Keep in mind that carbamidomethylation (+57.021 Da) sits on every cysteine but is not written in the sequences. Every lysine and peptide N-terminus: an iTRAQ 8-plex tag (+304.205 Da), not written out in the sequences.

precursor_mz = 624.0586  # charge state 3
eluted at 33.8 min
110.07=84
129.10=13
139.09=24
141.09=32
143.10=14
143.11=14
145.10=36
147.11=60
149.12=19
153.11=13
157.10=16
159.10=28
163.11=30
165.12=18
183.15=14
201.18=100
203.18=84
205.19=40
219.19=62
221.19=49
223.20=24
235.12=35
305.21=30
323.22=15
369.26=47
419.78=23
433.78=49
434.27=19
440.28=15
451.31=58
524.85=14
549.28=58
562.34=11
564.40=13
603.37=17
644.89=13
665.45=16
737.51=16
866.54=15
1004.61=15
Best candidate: KEPLETLK (98%)
Modified residues: only the fixed ones | Formula: C64[13C]21H148N19[15N]3O23 | Theoretical neutral mass: 1869.1703 Da | Precursor mass error: -8.7 ppm | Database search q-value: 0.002 | Measured neutral mass: 1869.154 Da
Identified fragments:
110.07=84 [unknown]
129.10=13 [unknown]
139.09=24 [unknown]
141.09=32 [unknown]
143.10=14 [unknown]
143.11=14 [unknown]
145.10=36 [unknown]
147.11=60 [unknown]
149.12=19 [unknown]
153.11=13 [unknown]
157.10=16 [unknown]
159.10=28 [unknown]
163.11=30 [unknown]
165.12=18 [unknown]
183.15=14 [unknown]
201.18=100 [unknown]
203.18=84 [unknown]
205.19=40 [unknown]
219.19=62 [unknown]
221.19=49 [unknown]
223.20=24 [unknown]
235.12=35 [unknown]
305.21=30 [tag ion]
323.22=15 [unknown]
369.26=47 [b1 2+]
419.78=23 [unknown]
433.78=49 [b2 2+]
434.27=19 [unknown]
440.28=15 [unknown]
451.31=58 [y1]
524.85=14 [unknown]
549.28=58 [unknown]
562.34=11 [unknown]
564.40=13 [y2]
603.37=17 [b5 2+]
644.89=13 [b6-H2O 2+]
665.45=16 [y3]
737.51=16 [b1]
866.54=15 [b2]
1004.61=15 [y6]

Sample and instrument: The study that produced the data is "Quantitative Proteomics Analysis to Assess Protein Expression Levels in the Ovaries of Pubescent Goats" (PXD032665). The origin of the sample is Capra hircus. Experimental condition: strain: Anhui white goat; material: ovary; itraq mix: prepubertal and pubertal ovaries. Proteolytic enzyme: trypsin. Spectrometer: Q Exactive HF.